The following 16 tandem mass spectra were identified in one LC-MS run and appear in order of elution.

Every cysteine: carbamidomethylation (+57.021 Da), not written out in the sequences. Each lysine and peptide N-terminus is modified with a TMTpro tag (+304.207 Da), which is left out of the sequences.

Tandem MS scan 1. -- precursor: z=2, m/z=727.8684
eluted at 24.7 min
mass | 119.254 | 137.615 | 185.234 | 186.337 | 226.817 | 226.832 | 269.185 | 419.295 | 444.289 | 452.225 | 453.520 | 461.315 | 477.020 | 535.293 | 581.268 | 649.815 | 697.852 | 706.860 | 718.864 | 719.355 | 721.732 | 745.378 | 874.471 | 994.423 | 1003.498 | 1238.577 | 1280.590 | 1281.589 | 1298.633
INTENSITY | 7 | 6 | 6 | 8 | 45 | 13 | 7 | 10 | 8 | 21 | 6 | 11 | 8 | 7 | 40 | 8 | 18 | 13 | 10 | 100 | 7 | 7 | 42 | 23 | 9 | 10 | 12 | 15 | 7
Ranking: {"RPNSDEGYGR": "fairly confident"}
Calculated mass: 1453.7234 Da; Bonds covered: 3 of 9; Neutral mass: 1453.722 Da; Order taken from the database: P2-D5, G7-R10
Ions assigned:
- y4, 452.225
- y5, 581.268
- y9, 994.423
- b1, 461.315
- b5, 874.471
- precursor-H2O++, 718.864
- precursor-NH3++, 719.355

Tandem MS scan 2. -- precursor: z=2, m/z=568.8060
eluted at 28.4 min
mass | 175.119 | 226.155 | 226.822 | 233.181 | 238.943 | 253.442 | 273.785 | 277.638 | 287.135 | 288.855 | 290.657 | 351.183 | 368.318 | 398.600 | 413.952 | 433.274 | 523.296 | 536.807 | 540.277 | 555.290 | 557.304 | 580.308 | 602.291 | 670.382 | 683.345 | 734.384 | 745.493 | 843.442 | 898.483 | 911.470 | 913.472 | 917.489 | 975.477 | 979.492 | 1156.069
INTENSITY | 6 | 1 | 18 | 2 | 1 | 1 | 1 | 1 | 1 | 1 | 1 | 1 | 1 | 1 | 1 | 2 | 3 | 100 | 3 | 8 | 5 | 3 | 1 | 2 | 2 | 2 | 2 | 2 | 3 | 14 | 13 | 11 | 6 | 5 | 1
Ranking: {"GAM(+15.99)PGVER": "fairly confident"}
Calculated mass: 1135.5980 Da; Bonds covered: 4 of 7; Neutral mass: 1135.597 Da; Order taken from the database: G1-A2, P4-G5, V6-E7
Ions assigned:
- y1, 175.119
- y5, 557.304
- b2, 433.274
- b3, 580.308
- b5, 734.384
- y2-NH3, 287.135
- y5-NH3, 540.277
- b5-CH4SO, 670.382
- precursor-CH4SO++, 536.807

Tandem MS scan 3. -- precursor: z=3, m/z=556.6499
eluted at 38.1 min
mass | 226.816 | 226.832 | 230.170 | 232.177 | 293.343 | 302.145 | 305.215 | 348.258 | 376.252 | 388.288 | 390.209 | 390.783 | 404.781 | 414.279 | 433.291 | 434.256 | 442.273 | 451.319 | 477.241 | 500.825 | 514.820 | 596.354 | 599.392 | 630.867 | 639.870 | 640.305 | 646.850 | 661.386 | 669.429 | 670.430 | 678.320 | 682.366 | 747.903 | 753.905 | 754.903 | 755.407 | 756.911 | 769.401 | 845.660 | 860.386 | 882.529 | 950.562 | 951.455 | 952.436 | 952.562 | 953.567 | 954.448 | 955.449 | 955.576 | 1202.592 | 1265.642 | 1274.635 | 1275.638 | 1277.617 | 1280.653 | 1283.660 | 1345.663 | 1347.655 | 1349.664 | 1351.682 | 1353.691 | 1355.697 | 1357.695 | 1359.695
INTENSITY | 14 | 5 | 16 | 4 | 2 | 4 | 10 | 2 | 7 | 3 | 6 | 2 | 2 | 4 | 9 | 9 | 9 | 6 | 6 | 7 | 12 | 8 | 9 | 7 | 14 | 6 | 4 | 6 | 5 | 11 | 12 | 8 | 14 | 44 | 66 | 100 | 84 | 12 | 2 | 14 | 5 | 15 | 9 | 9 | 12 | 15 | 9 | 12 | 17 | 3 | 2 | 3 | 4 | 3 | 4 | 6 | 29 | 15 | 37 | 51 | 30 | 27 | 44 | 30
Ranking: {"AKGYYSAGSR": "fairly confident"}
Calculated mass: 1666.9288 Da; Bonds covered: 6 of 9; Neutral mass: 1666.928 Da; Order taken from the database: A7-R10
Ions assigned:
- y4, 390.209
- y5, 477.241
- y6, 640.305
- y8, 860.386
- y9++, 646.850
- b1, 376.252
- b2++, 404.781
- b3++, 433.291
- b4++, 514.820
- b5++, 596.354
- b6++, 639.870
- y3-NH3, 302.145
- b6-H2O++, 630.867
- a1, 348.258
- intact tag, 305.215

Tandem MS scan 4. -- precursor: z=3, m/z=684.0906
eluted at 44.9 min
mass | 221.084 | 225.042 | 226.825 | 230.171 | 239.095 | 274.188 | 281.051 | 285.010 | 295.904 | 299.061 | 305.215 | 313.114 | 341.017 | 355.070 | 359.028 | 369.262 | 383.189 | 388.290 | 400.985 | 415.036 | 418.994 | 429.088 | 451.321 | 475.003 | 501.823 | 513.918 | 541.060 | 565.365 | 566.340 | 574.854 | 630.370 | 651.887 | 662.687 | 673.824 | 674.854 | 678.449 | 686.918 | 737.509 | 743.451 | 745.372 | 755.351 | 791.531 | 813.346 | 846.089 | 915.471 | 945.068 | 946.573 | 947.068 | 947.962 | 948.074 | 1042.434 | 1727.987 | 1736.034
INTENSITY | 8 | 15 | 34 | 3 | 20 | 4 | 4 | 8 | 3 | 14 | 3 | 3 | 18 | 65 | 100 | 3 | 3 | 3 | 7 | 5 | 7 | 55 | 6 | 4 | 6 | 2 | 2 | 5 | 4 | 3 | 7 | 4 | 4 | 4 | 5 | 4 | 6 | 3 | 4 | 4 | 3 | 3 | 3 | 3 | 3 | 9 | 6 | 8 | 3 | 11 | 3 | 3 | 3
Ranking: {"KHQEQLLNK": "fairly confident"}
Calculated mass: 2049.2516 Da; Bonds covered: 7 of 8; Neutral mass: 2049.250 Da; Order taken from the database: H2-Q3
Ions assigned:
- y1, 451.321
- y2, 565.365
- y3, 678.449
- y4, 791.531
- b1, 737.509
- b1++, 369.262
- b3++, 501.823
- b4++, 566.340
- b5++, 630.370
- b6++, 686.918
- b7++, 743.451
- intact tag, 305.215

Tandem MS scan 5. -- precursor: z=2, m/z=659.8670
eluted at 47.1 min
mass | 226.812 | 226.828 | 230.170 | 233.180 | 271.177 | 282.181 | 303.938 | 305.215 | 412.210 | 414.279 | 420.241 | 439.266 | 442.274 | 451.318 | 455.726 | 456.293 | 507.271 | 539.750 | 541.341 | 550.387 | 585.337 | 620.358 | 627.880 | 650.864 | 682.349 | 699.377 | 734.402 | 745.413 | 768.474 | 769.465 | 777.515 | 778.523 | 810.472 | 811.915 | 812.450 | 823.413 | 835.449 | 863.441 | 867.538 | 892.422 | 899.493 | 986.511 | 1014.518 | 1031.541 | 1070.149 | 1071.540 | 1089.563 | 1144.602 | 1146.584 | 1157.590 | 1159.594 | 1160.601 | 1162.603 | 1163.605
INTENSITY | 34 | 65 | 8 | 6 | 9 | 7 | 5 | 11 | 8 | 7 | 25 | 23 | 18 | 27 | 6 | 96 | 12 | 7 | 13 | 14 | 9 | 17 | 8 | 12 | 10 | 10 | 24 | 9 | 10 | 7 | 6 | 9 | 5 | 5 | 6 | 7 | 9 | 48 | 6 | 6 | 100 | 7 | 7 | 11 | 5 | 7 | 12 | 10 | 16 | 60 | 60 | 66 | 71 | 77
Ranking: {"DSINEPALR": "confident"}
Calculated mass: 1317.7213 Da; Bonds covered: 7 of 8; Neutral mass: 1317.719 Da; Order taken from the database: P6-A7
Ions assigned:
- y4, 456.293
- y5, 585.337
- y6, 699.377
- y7, 812.450
- y8, 899.493
- b1, 420.241
- b2, 507.271
- b3, 620.358
- b4, 734.402
- b5, 863.441
- b7, 1031.541
- b8, 1144.602
- y2-NH3, 271.177
- y4-NH3, 439.266
- y6-NH3, 682.349
- b7-NH3, 1014.518
- a5, 835.449
- precursor-H2O++, 650.864
- internal PAL, 282.181
- intact tag, 305.215

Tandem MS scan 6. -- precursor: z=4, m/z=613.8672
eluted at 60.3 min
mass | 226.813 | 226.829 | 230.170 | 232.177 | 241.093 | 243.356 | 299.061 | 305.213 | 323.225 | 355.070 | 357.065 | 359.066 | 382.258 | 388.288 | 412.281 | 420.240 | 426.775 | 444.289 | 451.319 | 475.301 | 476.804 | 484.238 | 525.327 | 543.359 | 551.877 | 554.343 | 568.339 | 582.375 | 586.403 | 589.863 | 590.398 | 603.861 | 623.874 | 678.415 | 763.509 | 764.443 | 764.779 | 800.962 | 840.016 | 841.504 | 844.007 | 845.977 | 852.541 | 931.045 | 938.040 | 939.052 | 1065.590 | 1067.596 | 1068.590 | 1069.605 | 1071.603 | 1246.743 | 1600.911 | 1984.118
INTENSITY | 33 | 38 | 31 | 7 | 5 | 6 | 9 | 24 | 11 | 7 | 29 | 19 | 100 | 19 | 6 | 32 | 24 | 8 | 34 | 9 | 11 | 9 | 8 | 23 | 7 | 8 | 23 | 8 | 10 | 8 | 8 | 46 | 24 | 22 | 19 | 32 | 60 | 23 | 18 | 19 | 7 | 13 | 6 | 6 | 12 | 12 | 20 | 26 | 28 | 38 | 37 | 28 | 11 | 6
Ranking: {"DKPWAPTGIDGVKR": "fairly confident"}
Calculated mass: 2451.4420 Da; Bonds covered: 6 of 13; Neutral mass: 2451.440 Da; Order taken from the database: P6-D10, G11-R14
Ions assigned:
- y4, 763.509
- y4++, 382.258
- y9, 1246.743
- y9++, 623.874
- y12, 1600.911
- y12++, 800.962
- y13+++, 678.415
- b1, 420.240
- b2, 852.541
- b2++, 426.775
- b3++, 475.301
- b4++, 568.339
- b5++, 603.861
- y2-NH3, 590.398
- internal PTGID, 484.238
- intact tag, 305.213

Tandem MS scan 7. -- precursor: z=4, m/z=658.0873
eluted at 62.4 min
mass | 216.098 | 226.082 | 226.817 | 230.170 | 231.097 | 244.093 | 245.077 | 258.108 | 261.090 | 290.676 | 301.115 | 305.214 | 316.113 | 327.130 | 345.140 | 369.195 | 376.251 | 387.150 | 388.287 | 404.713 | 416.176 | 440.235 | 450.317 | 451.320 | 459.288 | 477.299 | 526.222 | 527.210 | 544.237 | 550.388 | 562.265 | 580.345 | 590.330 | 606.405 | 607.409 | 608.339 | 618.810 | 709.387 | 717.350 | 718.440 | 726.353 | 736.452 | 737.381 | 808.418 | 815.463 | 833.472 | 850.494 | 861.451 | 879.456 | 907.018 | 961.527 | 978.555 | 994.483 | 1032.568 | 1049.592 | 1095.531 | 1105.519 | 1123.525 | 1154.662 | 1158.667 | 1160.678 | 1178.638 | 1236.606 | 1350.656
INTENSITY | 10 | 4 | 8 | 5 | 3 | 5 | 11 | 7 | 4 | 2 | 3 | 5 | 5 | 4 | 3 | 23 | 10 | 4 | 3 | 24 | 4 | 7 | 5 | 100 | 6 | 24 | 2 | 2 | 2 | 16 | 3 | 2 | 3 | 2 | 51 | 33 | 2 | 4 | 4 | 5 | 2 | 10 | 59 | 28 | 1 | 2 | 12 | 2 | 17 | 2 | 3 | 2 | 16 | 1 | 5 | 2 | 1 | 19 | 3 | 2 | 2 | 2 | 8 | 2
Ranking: {"ATMEAADEINTEAQNEGVK": "confident"}
Calculated mass: 2628.3198 Da; Bonds covered: 18 of 18; Neutral mass: 2628.320 Da; Order taken from the database: none
Ions assigned:
- y1, 451.320
- y2, 550.388
- y3, 607.409
- y4, 736.452
- y5, 850.494
- y6, 978.555
- y7, 1049.592
- y8, 1178.638
- b1, 376.251
- b2, 477.299
- b3, 608.339
- b4, 737.381
- b5, 808.418
- b6, 879.456
- b7, 994.483
- b8, 1123.525
- b9, 1236.606
- b10, 1350.656
- y4-H2O, 718.440
- y5-NH3, 833.472
- y6-NH3, 961.527
- y7-NH3, 1032.568
- b2-H2O, 459.288
- b3-H2O, 590.330
- b6-H2O, 861.451
- b8-H2O, 1105.519
- a3, 580.345
- a4, 709.387
- a8, 1095.531
- internal NT, 216.098
- internal NE-H2O, 226.082
- internal TE, 231.097
- internal NE, 244.093
- internal DE, 245.077
- internal AAD, 258.108
- internal ME, 261.090
- internal NEG, 301.115
- internal ADE, 316.113
- internal NTE-H2O, 327.130
- internal NTE, 345.140
- internal EAAD, 387.150
- internal NTEA, 416.176
- intact tag, 305.214

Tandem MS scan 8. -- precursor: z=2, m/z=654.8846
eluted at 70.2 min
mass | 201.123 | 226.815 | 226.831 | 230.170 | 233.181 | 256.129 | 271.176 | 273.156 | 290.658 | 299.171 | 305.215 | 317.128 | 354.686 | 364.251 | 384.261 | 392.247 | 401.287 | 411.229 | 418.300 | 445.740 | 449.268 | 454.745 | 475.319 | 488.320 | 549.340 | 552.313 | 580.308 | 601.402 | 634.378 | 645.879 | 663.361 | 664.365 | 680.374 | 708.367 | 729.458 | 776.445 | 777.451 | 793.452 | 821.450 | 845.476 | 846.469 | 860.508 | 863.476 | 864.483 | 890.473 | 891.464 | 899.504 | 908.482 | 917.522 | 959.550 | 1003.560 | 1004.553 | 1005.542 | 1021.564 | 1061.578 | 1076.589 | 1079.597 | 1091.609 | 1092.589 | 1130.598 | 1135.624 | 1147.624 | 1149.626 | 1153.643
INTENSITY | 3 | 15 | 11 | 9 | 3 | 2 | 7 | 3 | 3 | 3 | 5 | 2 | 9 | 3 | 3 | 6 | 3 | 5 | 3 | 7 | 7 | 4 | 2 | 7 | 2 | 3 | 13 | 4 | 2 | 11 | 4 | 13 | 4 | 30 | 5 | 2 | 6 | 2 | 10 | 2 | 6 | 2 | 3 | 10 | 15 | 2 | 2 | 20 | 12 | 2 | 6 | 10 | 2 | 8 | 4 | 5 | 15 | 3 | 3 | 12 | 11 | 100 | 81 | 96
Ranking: {"SGMQLSLLR": "confident"}
Calculated mass: 1307.7556 Da; Bonds covered: 7 of 8; Neutral mass: 1307.755 Da; Order taken from the database: L8-R9
Ions assigned:
- y3, 401.287
- y4, 488.320
- y5, 601.402
- y6, 729.458
- y7, 860.508
- y8, 917.522
- b1, 392.247
- b2, 449.268
- b3, 580.308
- b4, 708.367
- b5, 821.450
- b6, 908.482
- b7, 1021.564
- y2-NH3, 271.176
- y3-NH3, 384.261
- y8-H2O, 899.504
- b6-H2O, 890.473
- b6-NH3, 891.464
- b7-H2O, 1003.560
- a1, 364.251
- a3, 552.313
- a4, 680.374
- a5, 793.452
- precursor-H2O++, 645.879
- internal GMQ, 317.128
- intact tag, 305.215

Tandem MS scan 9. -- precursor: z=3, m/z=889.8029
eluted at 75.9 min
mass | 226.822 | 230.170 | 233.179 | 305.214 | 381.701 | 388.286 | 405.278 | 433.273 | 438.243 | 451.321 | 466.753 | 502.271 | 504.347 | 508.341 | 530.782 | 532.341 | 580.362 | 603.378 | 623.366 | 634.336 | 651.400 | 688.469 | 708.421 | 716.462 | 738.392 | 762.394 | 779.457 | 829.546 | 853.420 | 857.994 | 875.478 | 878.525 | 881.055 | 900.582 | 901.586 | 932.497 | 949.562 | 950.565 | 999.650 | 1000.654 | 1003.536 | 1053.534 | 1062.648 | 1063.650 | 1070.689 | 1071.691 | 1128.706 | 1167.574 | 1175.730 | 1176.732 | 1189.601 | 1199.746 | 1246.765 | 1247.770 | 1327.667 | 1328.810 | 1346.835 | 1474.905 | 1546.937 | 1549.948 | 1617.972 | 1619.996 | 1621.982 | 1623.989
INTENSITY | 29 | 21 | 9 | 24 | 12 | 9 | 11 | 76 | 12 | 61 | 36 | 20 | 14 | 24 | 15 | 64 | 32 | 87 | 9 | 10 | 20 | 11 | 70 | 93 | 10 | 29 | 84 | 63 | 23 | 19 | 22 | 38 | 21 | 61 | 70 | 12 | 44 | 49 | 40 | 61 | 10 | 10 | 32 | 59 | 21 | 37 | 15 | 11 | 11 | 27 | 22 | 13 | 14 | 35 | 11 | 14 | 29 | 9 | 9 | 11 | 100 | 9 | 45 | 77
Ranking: {"EAEQLGAGEIVVNSIDDDGK": "fairly confident"}
Calculated mass: 2666.3896 Da; Bonds covered: 13 of 19; Neutral mass: 2666.387 Da; Order taken from the database: E1-E3, G8-E9, I10-V12, S14-I15
Ions assigned:
- y1, 451.321
- y2, 508.341
- y3, 623.366
- y4, 738.392
- y5, 853.420
- y7, 1053.534
- y8, 1167.574
- b3, 634.336
- b4, 762.394
- b5, 875.478
- b6, 932.497
- b7, 1003.536
- b9, 1189.601
- intact tag, 305.214

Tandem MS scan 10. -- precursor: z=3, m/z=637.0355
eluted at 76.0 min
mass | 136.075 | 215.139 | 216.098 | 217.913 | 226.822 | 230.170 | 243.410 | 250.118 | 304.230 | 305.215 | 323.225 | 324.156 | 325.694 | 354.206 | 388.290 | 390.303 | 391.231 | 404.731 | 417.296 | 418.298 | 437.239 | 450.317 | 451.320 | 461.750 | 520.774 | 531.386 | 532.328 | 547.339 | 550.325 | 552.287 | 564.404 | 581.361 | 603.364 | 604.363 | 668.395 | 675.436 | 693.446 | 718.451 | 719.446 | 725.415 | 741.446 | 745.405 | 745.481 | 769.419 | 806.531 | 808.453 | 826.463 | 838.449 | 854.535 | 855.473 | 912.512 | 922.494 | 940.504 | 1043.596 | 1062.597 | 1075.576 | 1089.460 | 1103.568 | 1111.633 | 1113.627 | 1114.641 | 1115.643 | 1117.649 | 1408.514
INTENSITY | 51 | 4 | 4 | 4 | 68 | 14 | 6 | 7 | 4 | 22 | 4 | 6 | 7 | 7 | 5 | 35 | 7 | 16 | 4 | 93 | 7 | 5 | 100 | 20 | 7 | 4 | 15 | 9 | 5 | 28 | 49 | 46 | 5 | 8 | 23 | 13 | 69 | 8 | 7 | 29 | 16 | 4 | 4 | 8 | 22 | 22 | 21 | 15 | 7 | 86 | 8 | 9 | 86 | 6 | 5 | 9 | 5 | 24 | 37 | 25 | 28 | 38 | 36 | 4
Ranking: {"LYSGTNYIELK": "confident"}
Calculated mass: 1908.0854 Da; Bonds covered: 10 of 10; Neutral mass: 1908.085 Da; Order taken from the database: none
Ions assigned:
- y1, 451.320
- y2, 564.404
- y3, 693.446
- y4, 806.531
- b1, 418.298
- b2, 581.361
- b3, 668.395
- b4, 725.415
- b5, 826.463
- b6, 940.504
- b7, 1103.568
- y3-H2O, 675.436
- b5-H2O, 808.453
- b6-H2O, 922.494
- a1, 390.303
- a6, 912.512
- a7, 1075.576
- internal TN, 216.098
- Y immonium, 136.075
- intact tag, 305.215

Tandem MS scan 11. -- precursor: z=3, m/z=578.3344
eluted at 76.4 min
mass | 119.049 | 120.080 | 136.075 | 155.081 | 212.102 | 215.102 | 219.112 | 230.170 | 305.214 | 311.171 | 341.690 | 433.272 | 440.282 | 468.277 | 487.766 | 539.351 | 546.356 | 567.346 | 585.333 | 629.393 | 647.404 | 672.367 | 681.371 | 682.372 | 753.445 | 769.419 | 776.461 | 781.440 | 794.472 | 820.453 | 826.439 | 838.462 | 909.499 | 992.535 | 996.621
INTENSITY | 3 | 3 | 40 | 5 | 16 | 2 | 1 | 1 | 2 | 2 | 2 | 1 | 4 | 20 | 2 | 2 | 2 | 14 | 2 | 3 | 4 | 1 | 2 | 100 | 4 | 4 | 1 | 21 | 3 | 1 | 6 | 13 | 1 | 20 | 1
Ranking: {"AGLTFIGPSPEAIR": "fairly confident"}
Calculated mass: 1731.9844 Da; Bonds covered: 8 of 13; Neutral mass: 1731.981 Da; Order taken from the database: A1-G2, P10-R14
Ions assigned:
- y5, 585.333
- y6, 672.367
- y7, 769.419
- y8, 826.439
- b2, 433.272
- b3, 546.356
- b4, 647.404
- b5, 794.472
- b4-H2O, 629.393
- b5-H2O, 776.461
- F immonium, 120.080
- intact tag, 305.214

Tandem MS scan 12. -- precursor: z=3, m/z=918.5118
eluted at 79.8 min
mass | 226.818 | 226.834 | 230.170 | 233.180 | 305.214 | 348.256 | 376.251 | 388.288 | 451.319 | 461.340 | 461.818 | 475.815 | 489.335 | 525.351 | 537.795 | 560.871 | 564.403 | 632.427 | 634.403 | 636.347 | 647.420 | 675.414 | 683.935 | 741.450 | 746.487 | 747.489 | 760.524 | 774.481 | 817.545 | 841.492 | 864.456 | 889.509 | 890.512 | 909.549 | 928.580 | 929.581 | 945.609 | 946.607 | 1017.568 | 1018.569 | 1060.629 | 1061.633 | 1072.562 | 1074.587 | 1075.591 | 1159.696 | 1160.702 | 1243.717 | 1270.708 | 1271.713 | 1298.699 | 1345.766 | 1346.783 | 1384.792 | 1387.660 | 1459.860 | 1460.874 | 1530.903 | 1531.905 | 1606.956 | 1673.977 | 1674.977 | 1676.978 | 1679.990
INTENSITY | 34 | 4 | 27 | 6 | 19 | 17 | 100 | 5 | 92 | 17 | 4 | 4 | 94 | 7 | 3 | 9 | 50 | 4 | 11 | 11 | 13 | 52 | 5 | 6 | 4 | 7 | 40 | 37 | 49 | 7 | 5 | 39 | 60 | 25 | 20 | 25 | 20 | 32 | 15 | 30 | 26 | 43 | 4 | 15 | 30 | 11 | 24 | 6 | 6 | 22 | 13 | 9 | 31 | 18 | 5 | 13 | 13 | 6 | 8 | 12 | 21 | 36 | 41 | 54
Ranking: {"KGGVVAFVDAEHALDINYAR": "fairly confident"}
Calculated mass: 2752.5157 Da; Bonds covered: 9 of 19; Neutral mass: 2752.514 Da; Order taken from the database: K1-V4, A10-E11, H12-A13, L14-D15, I16-R20
Ions assigned:
- y5, 636.347
- y7, 864.456
- y9, 1072.562
- y12, 1387.660
- b4++, 475.815
- b5++, 525.351
- b6++, 560.871
- b7++, 634.403
- b8++, 683.935
- b9++, 741.450
- b11++, 841.492
- intact tag, 305.214
Likely interfering peptide: AIWVDQGPVLK (2+, m/z 917.56): y1 451.319, b2 489.335, y2 564.403, b3 675.414, y4 760.524, b4 774.481, y5 817.545, b5 889.509, y6 945.609, b6 1017.568, y7 1060.629, b7 1074.587, y8 1159.696, b9 1270.708

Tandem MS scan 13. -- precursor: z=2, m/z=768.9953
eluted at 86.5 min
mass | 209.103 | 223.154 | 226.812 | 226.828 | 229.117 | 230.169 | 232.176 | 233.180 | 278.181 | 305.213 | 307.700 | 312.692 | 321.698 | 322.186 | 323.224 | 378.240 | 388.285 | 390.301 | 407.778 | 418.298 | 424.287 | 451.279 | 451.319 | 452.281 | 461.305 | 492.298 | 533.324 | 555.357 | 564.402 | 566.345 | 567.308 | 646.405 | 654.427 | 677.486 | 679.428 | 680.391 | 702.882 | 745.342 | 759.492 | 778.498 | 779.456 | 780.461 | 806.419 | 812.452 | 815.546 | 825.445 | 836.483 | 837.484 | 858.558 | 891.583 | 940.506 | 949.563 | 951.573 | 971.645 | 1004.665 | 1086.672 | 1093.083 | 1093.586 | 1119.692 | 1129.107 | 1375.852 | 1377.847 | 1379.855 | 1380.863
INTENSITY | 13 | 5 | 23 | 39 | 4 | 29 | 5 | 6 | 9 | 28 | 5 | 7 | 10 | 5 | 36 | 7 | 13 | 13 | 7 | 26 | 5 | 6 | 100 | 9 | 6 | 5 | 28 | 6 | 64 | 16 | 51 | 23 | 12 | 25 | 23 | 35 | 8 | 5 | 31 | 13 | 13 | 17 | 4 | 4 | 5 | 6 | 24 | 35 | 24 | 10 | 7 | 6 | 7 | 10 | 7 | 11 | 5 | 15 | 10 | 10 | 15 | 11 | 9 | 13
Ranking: {"IDILVLDK": "confident"}
Calculated mass: 1535.9784 Da; Bonds covered: 7 of 7; Neutral mass: 1535.976 Da; Order taken from the database: none
Ions assigned:
- y1, 451.319
- y2, 566.345
- y3, 679.428
- y4, 778.498
- y5, 891.583
- y6, 1004.665
- y7, 1119.692
- b1, 418.298
- b2, 533.324
- b3, 646.405
- b4, 759.492
- b5, 858.558
- b6, 971.645
- b7, 1086.672
- a1, 390.301
- intact tag, 305.213

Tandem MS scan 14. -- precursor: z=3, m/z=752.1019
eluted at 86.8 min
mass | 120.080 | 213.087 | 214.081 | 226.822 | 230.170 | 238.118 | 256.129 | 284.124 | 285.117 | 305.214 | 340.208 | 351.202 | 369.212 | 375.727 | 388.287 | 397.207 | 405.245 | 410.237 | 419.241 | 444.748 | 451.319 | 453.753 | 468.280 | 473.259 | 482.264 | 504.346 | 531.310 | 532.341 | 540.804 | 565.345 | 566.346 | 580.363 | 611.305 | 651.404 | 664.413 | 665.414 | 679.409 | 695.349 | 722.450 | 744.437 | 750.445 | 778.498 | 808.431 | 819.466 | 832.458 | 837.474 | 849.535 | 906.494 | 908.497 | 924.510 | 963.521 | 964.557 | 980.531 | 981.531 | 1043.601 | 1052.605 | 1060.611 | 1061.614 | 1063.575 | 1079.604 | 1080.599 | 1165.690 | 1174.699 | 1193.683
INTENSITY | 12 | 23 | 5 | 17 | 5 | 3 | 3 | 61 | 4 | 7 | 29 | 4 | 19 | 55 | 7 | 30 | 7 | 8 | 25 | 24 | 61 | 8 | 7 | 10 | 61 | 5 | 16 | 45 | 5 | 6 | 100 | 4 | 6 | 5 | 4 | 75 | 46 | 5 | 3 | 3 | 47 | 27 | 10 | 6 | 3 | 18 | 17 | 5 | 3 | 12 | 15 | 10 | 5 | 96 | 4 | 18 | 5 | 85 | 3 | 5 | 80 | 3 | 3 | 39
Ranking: {"NIFASSGVIPDALVDK": "confident"}
Calculated mass: 2253.2866 Da; Bonds covered: 14 of 15; Neutral mass: 2253.284 Da; Order taken from the database: N1-I2
Ions assigned:
- y1, 451.319
- y2, 566.346
- y3, 665.414
- y4, 778.498
- y5, 849.535
- y6, 964.557
- y7, 1061.614
- y7++, 531.310
- y8, 1174.699
- b2, 532.341
- b3, 679.409
- b4, 750.445
- b5, 837.474
- b6, 924.510
- b7, 981.531
- b8, 1080.599
- b9, 1193.683
- y7-H2O, 1043.601
- b5-H2O, 819.466
- b6-H2O, 906.494
- b7-H2O, 963.521
- b8-NH3, 1063.575
- a2, 504.346
- a4, 722.450
- a8, 1052.605
- a9, 1165.690
- internal PD, 213.087
- internal PDA, 284.124
- internal IPDA, 397.207
- internal PDALVD, 611.305
- F immonium, 120.080
- intact tag, 305.214

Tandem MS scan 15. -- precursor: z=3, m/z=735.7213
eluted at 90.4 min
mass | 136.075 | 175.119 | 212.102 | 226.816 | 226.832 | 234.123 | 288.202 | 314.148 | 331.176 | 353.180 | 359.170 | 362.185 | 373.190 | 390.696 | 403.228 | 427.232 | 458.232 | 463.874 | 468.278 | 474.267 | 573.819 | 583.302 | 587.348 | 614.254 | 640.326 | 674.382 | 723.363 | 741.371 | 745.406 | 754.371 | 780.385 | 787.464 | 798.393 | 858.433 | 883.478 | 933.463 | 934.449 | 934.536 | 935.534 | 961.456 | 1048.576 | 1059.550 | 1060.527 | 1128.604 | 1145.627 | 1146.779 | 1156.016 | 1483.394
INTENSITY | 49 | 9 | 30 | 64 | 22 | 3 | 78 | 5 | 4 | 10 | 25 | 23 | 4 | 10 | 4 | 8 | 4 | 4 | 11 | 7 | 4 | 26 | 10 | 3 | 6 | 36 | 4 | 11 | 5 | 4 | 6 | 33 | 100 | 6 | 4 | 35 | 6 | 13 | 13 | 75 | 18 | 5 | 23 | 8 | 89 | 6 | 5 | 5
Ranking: {"YDGTGYVPNFLSLADIR": "confident"}
Calculated mass: 2204.1438 Da; Bonds covered: 16 of 16; Neutral mass: 2204.142 Da; Order taken from the database: none
Ions assigned:
- y1, 175.119
- y2, 288.202
- y3, 403.228
- y4, 474.267
- y5, 587.348
- y6, 674.382
- y7, 787.464
- y8, 934.536
- y9, 1048.576
- y10, 1145.627
- b1, 468.278
- b2, 583.302
- b3, 640.326
- b4, 741.371
- b5, 798.393
- b6, 961.456
- b7, 1060.527
- y10-NH3, 1128.604
- b4-H2O, 723.363
- b5-H2O, 780.385
- a6, 933.463
- internal PN, 212.102
- internal PNF, 359.170
- Y immonium, 136.075
- y8 isotope, 935.534

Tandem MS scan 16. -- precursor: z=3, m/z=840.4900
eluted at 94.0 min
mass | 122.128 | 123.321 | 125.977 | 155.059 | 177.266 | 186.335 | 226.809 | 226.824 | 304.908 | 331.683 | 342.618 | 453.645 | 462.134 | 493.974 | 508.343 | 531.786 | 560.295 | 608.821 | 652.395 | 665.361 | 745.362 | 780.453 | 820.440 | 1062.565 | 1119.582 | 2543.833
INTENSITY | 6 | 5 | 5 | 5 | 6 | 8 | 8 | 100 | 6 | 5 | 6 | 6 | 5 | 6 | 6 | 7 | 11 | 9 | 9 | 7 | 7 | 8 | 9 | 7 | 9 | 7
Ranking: {"DAVETLEGPLLILAGAGSGK": "fairly confident"}
Calculated mass: 2518.4503 Da; Bonds covered: 6 of 19; Neutral mass: 2518.448 Da; Order taken from the database: D1-T5, L6-E7, P9-A14, G15-A16, G17-S18, G19-K20
Ions assigned:
- y2, 508.343
- y4, 652.395
- y6, 780.453
- b5, 820.440
- b7, 1062.565
- b8, 1119.582

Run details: The sample was sourced from Bdellovibrio bacteriovorus HD100. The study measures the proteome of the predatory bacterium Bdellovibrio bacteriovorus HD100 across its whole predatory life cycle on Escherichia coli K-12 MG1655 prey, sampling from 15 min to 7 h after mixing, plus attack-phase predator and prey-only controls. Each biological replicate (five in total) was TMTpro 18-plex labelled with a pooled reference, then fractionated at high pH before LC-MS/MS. Protein cleavage by trypsin. Instrument for these spectra: Orbitrap Fusion Lumos.